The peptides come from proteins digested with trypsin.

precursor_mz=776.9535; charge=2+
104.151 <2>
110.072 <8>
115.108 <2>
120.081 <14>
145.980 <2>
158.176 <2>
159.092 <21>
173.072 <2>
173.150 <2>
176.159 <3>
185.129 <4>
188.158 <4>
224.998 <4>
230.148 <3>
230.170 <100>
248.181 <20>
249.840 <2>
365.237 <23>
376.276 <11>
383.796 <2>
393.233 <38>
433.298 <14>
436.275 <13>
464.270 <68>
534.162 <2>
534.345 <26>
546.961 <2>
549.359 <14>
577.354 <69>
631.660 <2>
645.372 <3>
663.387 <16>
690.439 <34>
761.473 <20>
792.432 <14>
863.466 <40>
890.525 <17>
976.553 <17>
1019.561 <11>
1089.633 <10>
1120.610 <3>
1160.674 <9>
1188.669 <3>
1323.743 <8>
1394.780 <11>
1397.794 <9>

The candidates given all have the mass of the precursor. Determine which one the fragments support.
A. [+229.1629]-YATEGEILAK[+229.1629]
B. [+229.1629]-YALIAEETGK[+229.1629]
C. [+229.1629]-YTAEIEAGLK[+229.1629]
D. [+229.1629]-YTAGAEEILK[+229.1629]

B, peptide [+229.1629]-YALIAEETGK[+229.1629]. b and y ions matched: 5 for A, 17 for B, 3 for C and 3 for D.

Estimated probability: 0.99
Ions assigned: internal-AL 185.13, cleaved tag 230.17, a1 365.24, y1 376.28, b1 393.23, y2 433.30, a2 436.28, b2 464.27, y3 534.35, a3 549.36, b3 577.35, y4-H2O 645.37, y4 663.39, b4 690.44, b5 761.47, y5 792.43, y6 863.47, b6 890.53, y7 976.55, b7 1019.56, y8 1089.63, b8 1120.61, y9 1160.67